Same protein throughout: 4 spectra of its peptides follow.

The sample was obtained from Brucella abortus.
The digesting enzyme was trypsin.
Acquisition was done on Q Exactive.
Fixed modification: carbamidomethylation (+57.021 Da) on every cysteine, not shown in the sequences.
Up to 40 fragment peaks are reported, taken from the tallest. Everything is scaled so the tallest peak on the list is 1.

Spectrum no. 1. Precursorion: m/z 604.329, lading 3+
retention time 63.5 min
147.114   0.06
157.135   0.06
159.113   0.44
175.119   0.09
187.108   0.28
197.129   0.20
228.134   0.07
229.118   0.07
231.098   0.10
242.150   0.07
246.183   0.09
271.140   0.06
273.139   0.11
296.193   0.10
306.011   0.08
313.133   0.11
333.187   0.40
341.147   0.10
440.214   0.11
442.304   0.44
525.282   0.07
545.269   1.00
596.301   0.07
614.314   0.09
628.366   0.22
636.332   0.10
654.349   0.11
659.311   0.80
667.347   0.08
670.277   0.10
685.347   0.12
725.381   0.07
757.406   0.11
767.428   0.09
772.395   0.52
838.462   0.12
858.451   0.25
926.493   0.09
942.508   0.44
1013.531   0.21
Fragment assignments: 545.269 -> y_5, 659.311 -> y_6, 772.395 -> y_7, 159.113 -> a_2, 942.508 -> y_9, 333.187 -> y_3, 187.108 -> b_2, 1013.531 -> y_10, 685.347 -> b_7, 273.139 -> y_5(2+), 440.214 -> internal LNPD, 175.119 -> y_1, 614.314 -> b_6, 926.493 -> b_10, 667.347 -> b_7-18, 242.150 -> internal IAG, 596.301 -> b_6-18, 229.118 -> internal VE, 228.134 -> internal LN, 271.140 -> internal QAA
Top candidate: SVVEQAAIAGLLNPDASR - 0.99
Another precursor seems to contribute: LPDQVTLAITEADPVVK, charge 3, m/z 603.67; its peaks: 147.114 -> y_1, 246.183 -> y_2, 442.304 -> y_4, 628.366 -> y_6, 654.349 -> b_6, 757.406 -> y_7, 767.428 -> b_7, 838.462 -> b_8, 858.451 -> y_8

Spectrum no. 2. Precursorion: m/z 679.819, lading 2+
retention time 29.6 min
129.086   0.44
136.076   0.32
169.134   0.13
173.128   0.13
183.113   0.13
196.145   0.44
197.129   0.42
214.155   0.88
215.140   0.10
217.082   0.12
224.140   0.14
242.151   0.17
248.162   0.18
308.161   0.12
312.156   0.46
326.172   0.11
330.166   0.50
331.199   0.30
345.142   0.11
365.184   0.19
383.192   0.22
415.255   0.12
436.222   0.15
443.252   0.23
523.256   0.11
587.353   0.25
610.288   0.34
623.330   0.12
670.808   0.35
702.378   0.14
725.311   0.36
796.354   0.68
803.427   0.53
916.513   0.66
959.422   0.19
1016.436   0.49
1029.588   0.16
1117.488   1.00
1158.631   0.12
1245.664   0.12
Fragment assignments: 1117.488 -> y_11, 214.155 -> a_2, 796.354 -> y_8, 1016.436 -> y_10, 197.129 -> internal IT-18, 725.311 -> y_7, 670.808 -> p-18(2+), 610.288 -> y_6, 136.076 -> Y immonium, 383.192 -> b_4-17, 959.422 -> y_9, 248.162 -> y_2, 242.151 -> b_2, 436.222 -> y_4, 224.140 -> b_2-18, 326.172 -> b_3-17, 523.256 -> y_5, 215.140 -> internal IT
Top candidate: QITGYADSSGMTK - 0.99
Another precursor seems to contribute: ISEILTDGAKPSK, charge 2, m/z 679.88; its peaks: 330.166 -> b_3, 331.199 -> y_3, 443.252 -> b_4, 587.353 -> y_6, 702.378 -> y_7, 803.427 -> y_8, 916.513 -> y_9, 1245.664 -> y_12

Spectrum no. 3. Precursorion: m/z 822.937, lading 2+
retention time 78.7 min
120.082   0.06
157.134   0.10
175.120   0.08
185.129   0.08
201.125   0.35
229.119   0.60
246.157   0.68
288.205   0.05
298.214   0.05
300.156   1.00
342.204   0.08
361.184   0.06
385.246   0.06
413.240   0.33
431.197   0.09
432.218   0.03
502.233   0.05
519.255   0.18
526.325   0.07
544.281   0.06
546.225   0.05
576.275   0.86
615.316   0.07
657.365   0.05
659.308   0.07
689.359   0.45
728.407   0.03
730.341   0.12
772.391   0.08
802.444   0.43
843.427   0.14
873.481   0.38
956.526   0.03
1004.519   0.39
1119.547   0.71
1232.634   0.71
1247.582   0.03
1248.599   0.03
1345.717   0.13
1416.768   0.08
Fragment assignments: 300.156 -> b_3, 576.275 -> y_6, 1119.547 -> y_11, 1232.634 -> y_12, 246.157 -> y_2, 229.119 -> b_2, 689.359 -> y_7, 802.444 -> y_8, 1004.519 -> y_10, 873.481 -> y_9, 201.125 -> a_2, 413.240 -> b_4, 519.255 -> y_5, 843.427 -> b_8, 1345.717 -> y_13, 157.134 -> internal IA-28, 431.197 -> internal LDMA, 185.129 -> internal IA, 342.204 -> internal ILD, 175.120 -> y_1, 772.391 -> b_7, 526.325 -> b_5, 361.184 -> y_3, 385.246 -> a_4, 298.214 -> internal IAI, 432.218 -> y_4
Top candidate: DIAILDMALLGSADAR - 0.99

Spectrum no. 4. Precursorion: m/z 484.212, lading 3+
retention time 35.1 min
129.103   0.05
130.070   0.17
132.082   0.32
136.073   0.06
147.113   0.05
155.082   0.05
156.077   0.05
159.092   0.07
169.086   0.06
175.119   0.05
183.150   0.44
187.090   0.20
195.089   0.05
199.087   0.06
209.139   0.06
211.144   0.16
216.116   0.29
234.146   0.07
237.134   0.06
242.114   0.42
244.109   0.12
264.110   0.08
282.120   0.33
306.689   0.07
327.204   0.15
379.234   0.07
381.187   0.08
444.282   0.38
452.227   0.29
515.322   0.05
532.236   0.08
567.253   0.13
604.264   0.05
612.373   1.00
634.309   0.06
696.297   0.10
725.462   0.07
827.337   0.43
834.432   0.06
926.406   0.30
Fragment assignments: 827.337 -> y_7, 282.120 -> internal SGH, 926.406 -> y_8, 216.116 -> a_2, 452.227 -> y_4, 567.253 -> y_5, 244.109 -> b_2, 696.297 -> y_6, 264.110 -> internal SGH-18, 381.187 -> internal SGHV, 532.236 -> y_9(2+), 159.092 -> W immonium, 136.073 -> Y immonium, 175.119 -> y_1, 604.264 -> y_11(2+)
Top candidate: GWSGHVMEDGGYR - 0.99

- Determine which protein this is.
  DNA gyrase subunit B (gyrB, Q57FP6).

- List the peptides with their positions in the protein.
  QITGYADSSGMTK (301-313), SVVEQAAIAGLLNPDASR (614-631), GWSGHVMEDGGYR (657-669), DIAILDMALLGSADAR (679-694).

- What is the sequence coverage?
  Coverage 7% (60/810 residues).